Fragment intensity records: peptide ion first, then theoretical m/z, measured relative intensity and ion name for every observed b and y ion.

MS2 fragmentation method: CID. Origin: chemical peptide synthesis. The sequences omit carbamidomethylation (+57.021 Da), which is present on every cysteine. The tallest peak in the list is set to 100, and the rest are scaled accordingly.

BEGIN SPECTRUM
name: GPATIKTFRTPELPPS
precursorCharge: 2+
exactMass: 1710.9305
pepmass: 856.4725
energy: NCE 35
(300.155, 54%) (y3+)
(327.166, 3%) (b4+)
(413.239, 5%) (y4+)
(440.250, 6%) (b5+)
(522.280, 2%) (y9++)
(537.309, 2%) (b10++)
(542.282, 3%) (y5+)
(568.345, 5%) (b6+)
(585.835, 4%) (b11++)
(636.851, 7%) (y11++)
(639.335, 13%) (y6+)
(650.356, 8%) (b12++)
(669.393, 8%) (b7+)
(693.393, 8%) (y12++)
(706.898, 43%) (b13++)
(740.383, 8%) (y7+)
(743.917, 7%) (y13++)
(755.425, 52%) (b14++)
(779.435, 4%) (y14++)
(803.951, 23%) (b15++)
(816.461, 7%) (b8+)
(827.962, 5%) (y15++)
(896.484, 12%) (y8+)
(972.562, 12%) (b9+)
(1043.552, 18%) (y9+)
(1073.610, 19%) (b10+)
(1144.600, 37%) (y10+)
(1170.663, 1%) (b11+)
(1272.695, 23%) (y11+)
(1299.706, 10%) (b12+)
(1385.779, 7%) (y12+)
(1412.790, 100%) (b13+)
END SPECTRUM

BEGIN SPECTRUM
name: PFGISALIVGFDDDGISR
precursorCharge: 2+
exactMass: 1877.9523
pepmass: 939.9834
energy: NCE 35
(302.150, 4%) (b3+)
(375.235, 1%) (y3+)
(415.234, 9%) (b4+)
(432.257, 16%) (y4+)
(502.266, 4%) (b5+)
(547.283, 13%) (y5+)
(573.303, 7%) (b6+)
(597.293, 2%) (y11++)
(662.310, 15%) (y6+)
(686.387, 23%) (b7+)
(777.337, 20%) (y7+)
(789.412, 1%) (y15++)
(799.471, 26%) (b8+)
(817.923, 2%) (y16++)
(891.457, 2%) (y17++)
(898.540, 47%) (b9+)
(924.406, 22%) (y8+)
(955.561, 5%) (b10+)
(981.427, 100%) (y9+)
(1080.496, 65%) (y10+)
(1102.630, 8%) (b11+)
(1193.580, 38%) (y11+)
(1217.656, 7%) (b12+)
(1306.664, 15%) (y12+)
(1332.683, 8%) (b13+)
(1377.701, 8%) (y13+)
(1447.710, 5%) (b14+)
(1464.733, 15%) (y14+)
(1617.816, 2%) (b16+)
(1634.838, 3%) (y16+)
(1704.848, 1%) (b17+)
END SPECTRUM

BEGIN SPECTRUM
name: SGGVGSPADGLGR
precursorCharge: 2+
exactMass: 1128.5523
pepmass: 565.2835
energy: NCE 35
(175.119, 1%) (y1+)
(202.082, 9%) (b3+)
(232.140, 7%) (y2+)
(301.151, 23%) (b4+)
(343.185, 2%) (y7++)
(345.224, 2%) (y3+)
(358.172, 6%) (b5+)
(386.701, 2%) (y8++)
(402.246, 10%) (y4+)
(415.212, 1%) (y9++)
(445.204, 16%) (b6+)
(464.746, 8%) (y10++)
(493.257, 12%) (y11++)
(517.273, 8%) (y5+)
(521.767, 3%) (y12++)
(542.257, 4%) (b7+)
(588.310, 3%) (y6+)
(613.294, 3%) (b8+)
(685.363, 99%) (y7+)
(728.321, 7%) (b9+)
(772.395, 24%) (y8+)
(785.342, 2%) (b10+)
(829.416, 100%) (y9+)
(898.427, 6%) (b11+)
(928.485, 2%) (y10+)
(955.448, 1%) (b12+)
(985.506, 1%) (y11+)
END SPECTRUM

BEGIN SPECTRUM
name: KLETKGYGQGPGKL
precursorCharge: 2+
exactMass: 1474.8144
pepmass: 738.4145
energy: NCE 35
(242.186, 1%) (b2+)
(260.197, 3%) (y2+)
(371.229, 8%) (b3+)
(414.271, 8%) (y4+)
(471.293, 14%) (y5+)
(472.277, 9%) (b4+)
(553.304, 7%) (y11++)
(580.309, 1%) (b11++)
(599.351, 5%) (y6+)
(600.372, 34%) (b5+)
(608.820, 17%) (b12++)
(617.825, 13%) (y12++)
(656.373, 21%) (y7+)
(657.393, 9%) (b6+)
(672.867, 100%) (b13++)
(674.367, 45%) (y13++)
(819.436, 8%) (y8+)
(820.456, 15%) (b7+)
(876.457, 53%) (y9+)
(877.478, 23%) (b8+)
(1004.552, 13%) (y10+)
(1005.536, 28%) (b9+)
(1062.558, 17%) (b10+)
(1105.600, 27%) (y11+)
(1216.632, 12%) (b12+)
(1234.643, 13%) (y12+)
(1347.727, 5%) (y13+)
END SPECTRUM

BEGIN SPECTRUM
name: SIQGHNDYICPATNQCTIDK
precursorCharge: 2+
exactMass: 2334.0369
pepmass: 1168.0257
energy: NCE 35
(375.224, 2%) (y3+)
(476.271, 3%) (y4+)
(523.262, 4%) (b5+)
(636.302, 7%) (y5+)
(637.305, 10%) (b6+)
(643.285, 3%) (b11++)
(654.290, 1%) (y11++)
(752.332, 24%) (b7+)
(764.361, 4%) (y6+)
(850.378, 4%) (b15++)
(878.404, 18%) (y7+)
(915.396, 28%) (b8+)
(930.394, 3%) (b16++)
(975.428, 11%) (y16++)
(979.451, 23%) (y8+)
(980.917, 5%) (b17++)
(1003.938, 18%) (y17++)
(1028.480, 77%) (b9+)
(1050.488, 15%) (y9+)
(1067.968, 11%) (y18++)
(1094.973, 14%) (b19++)
(1124.510, 4%) (y19++)
(1147.541, 100%) (y10+)
(1188.510, 46%) (b10+)
(1285.563, 2%) (b11+)
(1307.572, 99%) (y11+)
(1356.600, 17%) (b12+)
(1420.656, 23%) (y12+)
(1457.648, 7%) (b13+)
(1571.691, 8%) (b14+)
(1583.719, 41%) (y13+)
(1698.746, 17%) (y14+)
(1699.749, 19%) (b15+)
(1812.789, 21%) (y15+)
(1859.780, 3%) (b16+)
(1949.848, 1%) (y16+)
END SPECTRUM

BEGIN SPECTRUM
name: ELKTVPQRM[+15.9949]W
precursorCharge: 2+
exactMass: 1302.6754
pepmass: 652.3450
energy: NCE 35
(205.097, 6%) (y1+)
(371.229, 6%) (b3+)
(472.277, 9%) (b4+)
(508.234, 3%) (y3+)
(531.282, 23%) (y8++)
(550.300, 31%) (b9++)
(571.345, 26%) (b5+)
(587.824, 40%) (y9++)
(636.292, 14%) (y4+)
(733.345, 100%) (y5+)
(796.456, 3%) (b7+)
(832.413, 20%) (y6+)
(933.461, 29%) (y7+)
(952.557, 3%) (b8+)
(1099.593, 6%) (b9+)
END SPECTRUM

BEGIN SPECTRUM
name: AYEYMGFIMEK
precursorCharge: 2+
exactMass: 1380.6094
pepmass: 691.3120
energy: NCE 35
(235.108, 20%) (b2+)
(276.155, 7%) (y2+)
(364.150, 20%) (b3+)
(407.196, 32%) (y3+)
(428.209, 3%) (y7++)
(509.740, 2%) (y8++)
(520.280, 26%) (y4+)
(527.214, 21%) (b4+)
(574.262, 10%) (y9++)
(655.793, 14%) (y10++)
(658.254, 57%) (b5+)
(667.348, 25%) (y5+)
(715.276, 10%) (b6+)
(724.370, 100%) (y6+)
(855.410, 54%) (y7+)
(862.344, 19%) (b7+)
(975.428, 31%) (b8+)
(1018.474, 78%) (y8+)
(1106.469, 15%) (b9+)
(1147.516, 64%) (y9+)
(1235.511, 16%) (b10+)
END SPECTRUM